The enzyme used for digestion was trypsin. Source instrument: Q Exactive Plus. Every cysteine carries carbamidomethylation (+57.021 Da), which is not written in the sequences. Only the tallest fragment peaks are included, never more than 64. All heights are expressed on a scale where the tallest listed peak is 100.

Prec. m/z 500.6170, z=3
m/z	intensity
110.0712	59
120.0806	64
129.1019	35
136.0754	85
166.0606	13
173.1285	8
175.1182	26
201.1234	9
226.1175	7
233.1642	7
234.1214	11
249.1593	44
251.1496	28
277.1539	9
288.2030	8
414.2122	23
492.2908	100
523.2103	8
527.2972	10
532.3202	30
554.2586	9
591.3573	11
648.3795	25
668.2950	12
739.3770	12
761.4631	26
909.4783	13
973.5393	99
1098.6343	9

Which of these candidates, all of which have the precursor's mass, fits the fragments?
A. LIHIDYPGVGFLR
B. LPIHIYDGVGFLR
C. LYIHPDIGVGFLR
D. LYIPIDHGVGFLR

C
Matched b and y ions stand at 6 for A, 6 for B, 11 for C and 7 for D.

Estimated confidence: secure
Assigned peaks:
492.2908,y4
973.5393,y9
136.0754,imm. Y
120.0806,imm. F
110.0712,imm. H
249.1593,a2
251.1496,internal IH
175.1182,y1
761.4631,y7
648.3795,y6
414.2122,internal YIH
909.4783,b8
739.3770,b6
591.3573,y5
527.2972,b4
277.1539,b2
288.2030,y2